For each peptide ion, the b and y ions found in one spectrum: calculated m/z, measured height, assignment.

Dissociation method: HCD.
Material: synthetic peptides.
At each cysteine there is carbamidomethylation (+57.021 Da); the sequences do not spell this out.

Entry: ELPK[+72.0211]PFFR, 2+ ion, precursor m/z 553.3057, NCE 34
175.119: 17 y1; 243.134: 6 b2; 283.658: 3 y4(2+); 322.187: 2 y2; 383.716: 3 y5(2+); 432.242: 52 y6(2+); 469.256: 2 y3; 566.309: 100 y4; 766.425: 12 y5; 863.477: 76 y6

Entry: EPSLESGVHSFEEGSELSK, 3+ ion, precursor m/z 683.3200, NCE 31
147.113: 79 y1; 227.103: 14 b2; 234.145: 52 y2; 310.666: 3 y6(2+); 347.229: 35 y3; 375.187: 2 y7(2+); 476.271: 6 y4; 513.243: 6 y9(2+); 585.775: 18 b11(2+); 620.325: 20 y6
625.288: 41 y11(2+); 700.315: 1 b7; 703.333: 14 y13(2+); 743.328: 3 b14(2+); 746.849: 100 y14(2+); 749.368: 22 y7; 799.383: 1 b8; 811.371: 77 y15(2+); 867.913: 15 y16(2+); 878.410: 15 y8
907.908: 10 b17(2+); 911.429: 20 y17(2+); 936.442: 2 b9; 1025.479: 26 y9; 1112.511: 33 y10; 1249.570: 14 y11; 1348.638: 1 y12; 1621.734: 1 y15

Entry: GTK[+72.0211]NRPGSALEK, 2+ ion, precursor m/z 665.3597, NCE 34
147.113: 69 y1; 159.076: 7 b2; 276.155: 42 y2; 389.239: 18 y3; 435.725: 7 b8(2+); 460.277: 10 y4; 471.244: 15 b9(2+); 486.267: 3 y9(2+); 527.786: 11 b10(2+); 586.325: 18 y10(2+)
592.307: 6 b11(2+); 629.337: 41 b5; 636.849: 6 y11(2+); 701.383: 33 y7; 783.411: 12 b7; 857.484: 5 y8; 870.443: 9 b8; 941.480: 68 b9; 971.527: 23 y9; 1054.564: 79 b10
1171.643: 10 y10; 1183.607: 100 b11

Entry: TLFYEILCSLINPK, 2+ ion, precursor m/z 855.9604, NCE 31
147.113: 28 y1; 215.139: 7 b2; 244.166: 100 y2; 358.208: 31 y3; 471.293: 9 y4; 472.765: 1 y8(2+); 525.271: 7 b4; 529.307: 3 y9(2+); 593.829: 5 y10(2+); 654.313: 7 b5
671.409: 1 y6; 767.397: 3 b6; 831.439: 10 y7; 944.523: 6 y8; 1040.512: 1 b8; 1057.607: 6 y9; 1186.650: 23 y10; 1496.782: 1 y12

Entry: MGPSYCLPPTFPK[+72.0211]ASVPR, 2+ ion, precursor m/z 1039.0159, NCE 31
175.119: 9 y1; 189.069: 1 b2; 272.172: 7 y2; 286.122: 3 b3; 371.240: 1 y3; 373.154: 3 b4; 458.272: 3 y4; 529.309: 3 y5; 536.217: 3 b5; 634.854: 17 y11(2+)
691.396: 1 y12(2+); 826.478: 13 y7; 852.943: 1 y14(2+); 951.960: 1 b17(2+); 973.547: 5 y8; 1074.594: 4 y9; 1171.647: 10 y10; 1268.700: 100 y11; 1381.784: 6 y12

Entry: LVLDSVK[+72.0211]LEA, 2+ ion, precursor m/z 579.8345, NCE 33
213.160: 100 b2; 219.098: 22 y2; 326.244: 12 b3; 332.182: 12 y3; 414.247: 12 b7(2+); 441.271: 23 b4; 528.303: 33 b5; 532.298: 8 y4; 627.371: 34 b6; 827.487: 30 b7
940.571: 4 b8

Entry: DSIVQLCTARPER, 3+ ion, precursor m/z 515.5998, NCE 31
175.119: 29 y1; 203.066: 11 b2; 304.162: 1 y2; 316.150: 12 b3; 365.204: 1 y6(2+); 415.219: 7 b4; 445.219: 9 y7(2+); 501.761: 22 y8(2+); 543.277: 1 b5; 565.790: 66 y9(2+)
615.325: 100 y10(2+); 621.319: 1 b11(2+); 628.353: 1 y5; 671.867: 20 y11(2+); 715.383: 1 y12(2+); 729.400: 2 y6; 988.477: 2 b9

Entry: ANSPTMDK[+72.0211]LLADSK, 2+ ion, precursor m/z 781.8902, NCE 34
147.113: 48 y1; 186.087: 81 b2; 234.145: 100 y2; 273.119: 24 b3; 349.172: 35 y3; 420.209: 63 y4; 533.293: 66 y5; 572.289: 8 b10(2+); 645.834: 43 y11(2+); 646.377: 26 y6
846.493: 43 y7; 961.520: 67 y8; 1092.561: 67 y9; 1193.608: 45 y10; 1290.661: 92 y11; 1377.693: 12 y12

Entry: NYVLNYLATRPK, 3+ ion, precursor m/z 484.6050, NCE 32
147.113: 7 y1; 244.166: 10 y2; 278.114: 28 b2; 286.679: 7 y5(2+); 343.221: 5 y6(2+); 377.182: 15 b3; 400.267: 4 y3; 424.753: 8 y7(2+); 481.775: 17 y8(2+); 490.266: 8 b4
501.314: 23 y4; 538.317: 45 y9(2+); 572.352: 100 y5; 587.851: 23 y10(2+); 604.309: 5 b5; 669.382: 4 y11(2+); 685.436: 44 y6; 767.372: 9 b6; 848.499: 19 y7; 962.542: 25 y8
1075.626: 3 y9

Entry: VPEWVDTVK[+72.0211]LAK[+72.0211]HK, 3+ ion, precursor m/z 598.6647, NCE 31
147.113: 19 y1; 197.128: 29 b2; 242.648: 2 y3(2+); 278.166: 9 y4(2+); 284.172: 58 y2; 326.171: 15 b3; 334.708: 14 y5(2+); 434.766: 40 y6(2+); 484.288: 62 y3; 512.250: 27 b4
534.824: 16 y8(2+); 555.325: 78 y4; 563.793: 1 b9(2+); 592.338: 31 y9(2+); 611.319: 10 b5; 620.335: 1 b10(2+); 641.872: 45 y10(2+); 668.409: 100 y5; 734.912: 85 y11(2+); 799.433: 47 y12(2+)
827.393: 23 b7; 847.959: 39 y13(2+); 868.525: 94 y6; 926.462: 9 b8; 967.594: 17 y7; 1068.641: 14 y8; 1126.578: 4 b9; 1183.668: 40 y9; 1239.662: 1 b10; 1282.737: 11 y10
1310.699: 1 b11; 1468.816: 2 y11

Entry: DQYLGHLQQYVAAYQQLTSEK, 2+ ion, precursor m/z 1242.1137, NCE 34
147.113: 25 y1; 244.093: 100 b2; 363.187: 30 y3; 407.156: 62 b3; 464.235: 65 y4; 577.319: 34 y5; 714.321: 76 b6; 827.405: 66 b7; 833.436: 34 y7; 996.500: 27 y8
1083.522: 39 b9; 1138.574: 31 y10; 1246.585: 36 b10; 1400.706: 46 y12

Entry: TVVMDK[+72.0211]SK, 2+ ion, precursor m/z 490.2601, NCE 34
147.113: 6 y1; 201.123: 60 b2; 234.145: 11 y2; 300.192: 4 b3; 340.668: 1 y5(2+); 390.202: 1 y6(2+); 434.261: 23 y3; 546.259: 6 b5; 549.288: 32 y4; 680.328: 50 y5
779.397: 100 y6; 878.465: 3 y7

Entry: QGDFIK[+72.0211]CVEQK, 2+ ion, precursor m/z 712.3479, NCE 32
147.113: 98 y1; 186.087: 59 b2; 275.171: 100 y2; 301.114: 56 b3; 404.214: 51 y3; 448.183: 36 b4; 461.210: 3 b7(2+); 503.282: 83 y4; 561.267: 64 b5; 639.295: 15 b10(2+)
648.319: 6 y10(2+); 663.313: 3 y5; 761.383: 34 b6; 863.429: 3 y6; 1295.630: 18 y10

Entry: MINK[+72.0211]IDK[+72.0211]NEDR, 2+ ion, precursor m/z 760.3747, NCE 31
175.119: 42 y1; 245.132: 24 b2; 290.146: 10 y2; 359.175: 24 b3; 419.188: 15 y3; 533.231: 26 y4; 559.291: 29 b4; 581.291: 9 y8(2+); 638.312: 9 y9(2+); 672.375: 5 b5
733.348: 33 y5; 848.374: 100 y6; 961.458: 55 y7; 1161.575: 24 y8; 1230.604: 1 b9; 1275.618: 40 y9; 1388.702: 3 y10